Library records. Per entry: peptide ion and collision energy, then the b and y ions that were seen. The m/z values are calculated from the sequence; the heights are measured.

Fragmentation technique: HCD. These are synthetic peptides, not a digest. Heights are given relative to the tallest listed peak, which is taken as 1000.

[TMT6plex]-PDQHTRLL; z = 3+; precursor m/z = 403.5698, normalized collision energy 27
132.102 [40] "y(1)"
245.186 [10] "y(2)"
320.200 [170] "y(5)^2+"
354.187 [70] "b(4)^2+"
384.230 [100] "y(6)^2+"
401.287 [70] "y(3)"
404.711 [20] "b(5)^2+"
442.250 [1000] "b(2)"
482.762 [30] "b(6)^2+"
502.335 [430] "y(4)"
539.304 [20] "b(7)^2+"
570.308 [260] "b(3)"
639.394 [140] "y(5)"

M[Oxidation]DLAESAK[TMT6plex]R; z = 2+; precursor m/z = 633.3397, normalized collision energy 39
175.119 [180] "y(1)"
263.070 [90] "b(2)"
345.727 [200] "y(4)^2+"
376.154 [70] "b(3)"
410.248 [30] "y(5)^2+"
445.766 [30] "y(6)^2+"
502.309 [1000] "y(7)^2+"
559.822 [130] "y(8)^2+"
690.446 [50] "y(4)"
819.489 [40] "y(5)"
890.526 [70] "y(6)"

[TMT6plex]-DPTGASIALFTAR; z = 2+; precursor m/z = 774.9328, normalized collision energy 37
175.119 [220] "y(1)"
246.156 [40] "y(2)"
345.197 [1000] "b(1)"
347.204 [40] "y(3)"
442.250 [20] "b(2)"
494.272 [40] "y(4)"
543.298 [40] "b(3)"
600.319 [40] "b(4)"
602.838 [10] "y(12)^2+"
607.356 [30] "y(5)"
671.356 [60] "b(5)"
678.393 [60] "y(6)"
758.388 [140] "b(6)"
791.477 [30] "y(7)"
871.472 [70] "b(7)"
878.509 [60] "y(8)"
942.509 [160] "b(8)"
949.547 [30] "y(9)"
1006.568 [70] "y(10)"
1055.593 [70] "b(9)"
1107.616 [50] "y(11)"
1202.662 [20] "b(10)"
1204.668 [690] "y(12)"
1303.710 [10] "b(11)"
1374.747 [10] "b(12)"

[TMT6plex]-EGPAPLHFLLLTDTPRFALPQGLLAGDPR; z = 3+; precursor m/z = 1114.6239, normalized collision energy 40
175.119 [240] "y(1)"
272.172 [1000] "y(2)"
359.213 [80] "b(1)"
416.234 [50] "b(2)"
466.264 [80] "b(7)^2+"
513.287 [30] "b(3)"
539.798 [50] "b(8)^2+"
584.324 [110] "b(4)"
596.340 [30] "b(9)^2+"
652.882 [20] "b(10)^2+"
681.377 [20] "b(5)"
794.461 [100] "b(6)"
931.520 [60] "b(7)"
1023.558 [10] "y(10)"
1078.588 [30] "b(8)"
1191.672 [20] "b(9)"
1304.756 [20] "b(10)"
1535.850 [10] "b(27)^2+"
1633.915 [10] "b(13)"

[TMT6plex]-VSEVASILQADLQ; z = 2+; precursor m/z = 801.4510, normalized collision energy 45
147.076 [520] "y(1)"
260.160 [130] "y(2)"
329.239 [300] "b(1)"
416.271 [170] "b(2)"
545.313 [1000] "b(3)"
644.382 [740] "b(4)"
715.419 [730] "b(5)"
802.451 [990] "b(6)"
915.535 [140] "b(7)"
1028.619 [40] "b(8)"

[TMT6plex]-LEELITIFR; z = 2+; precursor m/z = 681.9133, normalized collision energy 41
175.119 [810] "y(1)"
322.187 [150] "y(2)"
343.254 [280] "b(1)"
435.271 [80] "y(3)"
472.297 [280] "b(2)"
536.319 [120] "y(4)"
601.339 [800] "b(3)"
649.403 [100] "y(5)"
714.424 [1000] "b(4)"
762.487 [210] "y(6)"
827.508 [450] "b(5)"
891.530 [230] "y(7)"
928.555 [300] "b(6)"
1020.572 [230] "y(8)"
1041.639 [30] "b(7)"

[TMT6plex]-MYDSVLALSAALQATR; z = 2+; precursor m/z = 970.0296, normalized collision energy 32
175.119 [300] "y(1)"
347.204 [80] "y(3)"
361.211 [380] "b(1)"
524.274 [150] "b(2)"
639.301 [1000] "b(3)"
726.333 [230] "b(4)"
817.453 [310] "y(8)"
825.401 [330] "b(5)"
930.537 [260] "y(9)"
938.485 [410] "b(6)"
1001.574 [390] "y(10)"
1009.523 [330] "b(7)"
1114.658 [410] "y(11)"
1122.607 [240] "b(8)"
1209.639 [90] "b(9)"
1213.726 [120] "y(12)"
1300.758 [710] "y(13)"
1351.713 [110] "b(11)"
1415.785 [160] "y(14)"
1578.849 [290] "y(15)"

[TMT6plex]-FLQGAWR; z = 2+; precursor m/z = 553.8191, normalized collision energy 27
175.119 [1000] "y(1)"
361.198 [60] "y(2)"
377.239 [440] "b(1)"
489.257 [170] "y(4)"
490.323 [260] "b(2)"
617.315 [160] "y(5)"
618.381 [250] "b(3)"
675.403 [360] "b(4)"
730.399 [370] "y(6)"
746.440 [970] "b(5)"
932.519 [350] "b(6)"

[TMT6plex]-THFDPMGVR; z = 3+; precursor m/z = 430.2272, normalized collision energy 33
175.119 [150] "y(1)"
234.642 [200] "b(2)^2+"
274.187 [10] "y(2)"
280.155 [180] "y(5)^2+"
308.176 [50] "b(3)^2+"
331.218 [370] "b(1)"
365.690 [690] "b(4)^2+"
414.216 [20] "b(5)^2+"
462.249 [240] "y(4)"
468.277 [720] "b(2)"
479.736 [10] "b(6)^2+"
559.302 [1000] "y(5)"
615.345 [30] "b(3)"
674.329 [60] "y(6)"
730.372 [120] "b(4)"
821.397 [20] "y(7)"

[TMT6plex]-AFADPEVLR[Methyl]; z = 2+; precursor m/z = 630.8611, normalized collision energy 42
189.135 [650] "y(1)"
301.207 [310] "b(1)"
302.219 [70] "y(2)"
401.287 [150] "y(3)"
448.276 [180] "b(2)"
519.313 [120] "b(3)"
627.382 [1000] "y(5)"
634.340 [750] "b(4)"
731.393 [20] "b(5)"
742.409 [10] "y(6)"
813.446 [20] "y(7)"
860.435 [200] "b(6)"
959.504 [30] "b(7)"
960.515 [40] "y(8)"

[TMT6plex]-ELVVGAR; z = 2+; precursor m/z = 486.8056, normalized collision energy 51
175.119 [680] "y(1)"
246.156 [50] "y(2)"
303.178 [80] "y(3)"
359.213 [1000] "b(1)"
402.246 [110] "y(4)"
472.297 [970] "b(2)"
501.314 [60] "y(5)"
571.365 [460] "b(3)"
614.398 [90] "y(6)"
670.434 [50] "b(4)"
727.455 [30] "b(5)"

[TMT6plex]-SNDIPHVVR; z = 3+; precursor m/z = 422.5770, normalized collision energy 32
175.119 [70] "y(1)"
255.661 [140] "y(4)^2+"
274.187 [40] "y(2)"
304.187 [150] "y(5)^2+"
317.202 [20] "b(1)"
373.256 [150] "y(3)"
431.245 [130] "b(2)"
510.315 [220] "y(4)"
546.272 [1000] "b(3)"
607.367 [450] "y(5)"
659.356 [130] "b(4)"

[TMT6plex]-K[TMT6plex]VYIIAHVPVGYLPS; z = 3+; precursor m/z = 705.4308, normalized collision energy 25
203.103 [1000] "y(2)"
316.187 [100] "y(3)"
573.886 [50] "b(6)^2+"
642.416 [240] "b(7)^2+"
691.950 [660] "b(8)^2+"
732.393 [40] "y(7)"
790.010 [50] "b(10)^2+"
818.521 [40] "b(11)^2+"
900.053 [220] "b(12)^2+"
956.595 [550] "b(13)^2+"
1146.765 [10] "b(6)"
1382.892 [30] "b(8)"